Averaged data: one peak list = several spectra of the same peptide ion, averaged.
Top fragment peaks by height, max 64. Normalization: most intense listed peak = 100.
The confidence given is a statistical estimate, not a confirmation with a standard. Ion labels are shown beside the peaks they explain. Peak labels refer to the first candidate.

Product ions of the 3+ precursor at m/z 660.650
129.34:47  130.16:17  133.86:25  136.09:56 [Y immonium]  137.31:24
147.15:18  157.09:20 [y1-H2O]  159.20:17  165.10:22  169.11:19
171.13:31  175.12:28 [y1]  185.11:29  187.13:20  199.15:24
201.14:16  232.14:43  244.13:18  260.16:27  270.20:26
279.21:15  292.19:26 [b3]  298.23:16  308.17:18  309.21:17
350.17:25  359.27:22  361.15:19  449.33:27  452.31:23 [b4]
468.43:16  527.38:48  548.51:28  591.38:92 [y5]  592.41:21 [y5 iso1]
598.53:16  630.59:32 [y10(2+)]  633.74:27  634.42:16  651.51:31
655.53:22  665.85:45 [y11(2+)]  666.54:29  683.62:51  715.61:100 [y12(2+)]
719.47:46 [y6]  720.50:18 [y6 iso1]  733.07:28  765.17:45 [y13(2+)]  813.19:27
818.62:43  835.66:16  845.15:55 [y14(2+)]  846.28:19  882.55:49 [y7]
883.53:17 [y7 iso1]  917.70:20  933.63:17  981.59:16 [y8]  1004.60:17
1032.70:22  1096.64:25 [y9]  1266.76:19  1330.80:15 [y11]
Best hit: SGFC(+57.02)VVAYDVYKPTM(+15.99)AR
Confidence in the match: 99%
Next best: none
Monoisotopic mass: 1978.9281 Da | Matched intensity: 40% | Bond coverage: 11 of 16 | Order taken from the database: S1-F3, P13-A16

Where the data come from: Organism: Zea mays. Fragmentation type: HCD. MS2 resolution: low (0.5 m/z tolerance).